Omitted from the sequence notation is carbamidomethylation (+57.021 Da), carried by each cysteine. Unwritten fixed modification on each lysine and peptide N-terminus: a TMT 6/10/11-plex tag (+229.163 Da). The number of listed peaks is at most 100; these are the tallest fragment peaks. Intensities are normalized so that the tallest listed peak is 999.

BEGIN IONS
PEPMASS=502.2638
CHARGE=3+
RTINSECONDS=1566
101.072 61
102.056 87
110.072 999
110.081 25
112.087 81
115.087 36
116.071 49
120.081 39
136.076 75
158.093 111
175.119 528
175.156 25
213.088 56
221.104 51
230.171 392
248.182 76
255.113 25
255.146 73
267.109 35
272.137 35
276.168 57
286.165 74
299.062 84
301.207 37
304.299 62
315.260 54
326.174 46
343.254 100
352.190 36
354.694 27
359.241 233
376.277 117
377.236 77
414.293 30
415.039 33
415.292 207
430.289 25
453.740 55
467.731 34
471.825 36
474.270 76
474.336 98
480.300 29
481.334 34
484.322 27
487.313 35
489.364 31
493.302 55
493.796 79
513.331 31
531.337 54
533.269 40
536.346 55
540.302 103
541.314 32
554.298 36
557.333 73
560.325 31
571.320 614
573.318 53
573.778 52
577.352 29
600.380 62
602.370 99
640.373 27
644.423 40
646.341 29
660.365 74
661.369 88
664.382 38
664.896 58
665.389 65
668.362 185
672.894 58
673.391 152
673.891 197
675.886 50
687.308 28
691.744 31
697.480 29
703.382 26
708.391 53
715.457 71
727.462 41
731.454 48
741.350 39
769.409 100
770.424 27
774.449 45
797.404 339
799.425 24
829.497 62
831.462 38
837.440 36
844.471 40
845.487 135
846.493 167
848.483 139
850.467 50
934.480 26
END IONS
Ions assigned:
110.07  immonium H
571.32  y5
175.12  y1
230.17  intact tag
797.40  b4
359.24  y3
668.36  b3
158.09  y1-NH3
540.30  b2
769.41  a4
102.06  immonium E
112.09  immonium R-NH3
377.24  b1
474.27  y4
136.08  immonium Y
286.17  y5²⁺
101.07  immonium Q
213.09  internal PD
573.78  b7²⁺
326.17  internal PDL
120.08  immonium F
554.30  y5-NH3
267.11  internal EH
467.73  b5²⁺
640.37  a3
354.69  y6²⁺
ID: FYQEHPDLAR 99%
Mods: only the fixed ones
Monoisotopic mass: 1503.7673 Da
Explained intensity: 51%
Bonds covered: 8 of 9
Protein's organism: Rattus norvegicus

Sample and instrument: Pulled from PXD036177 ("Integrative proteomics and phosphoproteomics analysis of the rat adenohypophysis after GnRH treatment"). The biological source of the sample is Rattus norvegicus. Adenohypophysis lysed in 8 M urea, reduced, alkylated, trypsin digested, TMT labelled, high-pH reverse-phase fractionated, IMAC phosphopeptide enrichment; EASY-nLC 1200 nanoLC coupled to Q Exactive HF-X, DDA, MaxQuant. Sample conditions: material: adenohypophysis; multiplexed conditions: negative control and GnRH (gonadorelin) treated. Proteolytic enzyme: trypsin. Ion dissociation was performed by HCD.